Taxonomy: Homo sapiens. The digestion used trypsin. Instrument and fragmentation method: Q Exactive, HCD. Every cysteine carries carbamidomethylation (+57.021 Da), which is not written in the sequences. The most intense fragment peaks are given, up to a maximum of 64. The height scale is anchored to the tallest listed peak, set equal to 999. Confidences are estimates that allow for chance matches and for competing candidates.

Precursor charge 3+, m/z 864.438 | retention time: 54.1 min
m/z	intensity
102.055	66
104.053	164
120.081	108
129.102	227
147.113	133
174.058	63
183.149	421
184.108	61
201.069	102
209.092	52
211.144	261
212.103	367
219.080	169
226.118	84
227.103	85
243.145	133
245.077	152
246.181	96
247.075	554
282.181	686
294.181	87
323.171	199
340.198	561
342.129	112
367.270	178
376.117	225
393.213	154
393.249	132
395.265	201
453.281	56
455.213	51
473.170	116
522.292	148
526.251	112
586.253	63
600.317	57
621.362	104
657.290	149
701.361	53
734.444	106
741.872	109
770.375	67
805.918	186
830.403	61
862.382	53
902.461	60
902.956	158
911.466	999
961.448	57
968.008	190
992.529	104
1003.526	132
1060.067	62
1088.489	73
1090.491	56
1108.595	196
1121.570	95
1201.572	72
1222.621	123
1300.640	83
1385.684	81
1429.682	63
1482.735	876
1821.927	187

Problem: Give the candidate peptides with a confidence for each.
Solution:
  MDEPIAIPNKPYTEEELVEFVK [99%]

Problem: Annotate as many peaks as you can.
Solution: Imm-E (102.06) | Imm-M (104.05) | Imm-F (120.08) | y1-H2O (129.10) | y1 (147.11) | int PI-CO (183.15) | int PN-CO (184.11) | int EP-H2O (209.09) | int PI (211.14) | int PN (212.10) | a2 (219.08) | int EP (227.10) | int NK (243.15) | int DE (245.08) | y2 (246.18) | b2 (247.08) | int PIA (282.18) | int PNK (340.20) | int DEP (342.13) | b3 (376.12) | y3 (393.25) | int PIAI (395.27) | int IPNK (453.28) | int DEPI (455.21) | b4 (473.17) | y4 (522.29) | b5 (586.25) | int PNKPY (600.32) | y5 (621.36) | b6 (657.29) | int PNKPYT (701.36) | y6 (734.44) | y12 2+ (741.87) | b7 (770.38) | y13 2+ (805.92) | y15-H2O 2+ (902.46) | y15-NH3 2+ (902.96) | y15 2+ (911.47) | y16 2+ (968.01) | y8 (992.53) | y17 2+ (1003.53) | y18 2+ (1060.07) | y19 2+ (1108.60) | y9 (1121.57) | y10 (1222.62) | y11 (1385.68) | y12 (1482.74) | y15 (1821.93)

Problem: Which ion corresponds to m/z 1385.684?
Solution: m/z 1385.684 is labelled y11, which refers to the last 11 residues (YTEEELVEFVK), charge 1+.

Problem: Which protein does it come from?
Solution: Calsequestrin-2 (CASQ2, O14958), residues 221 to 242.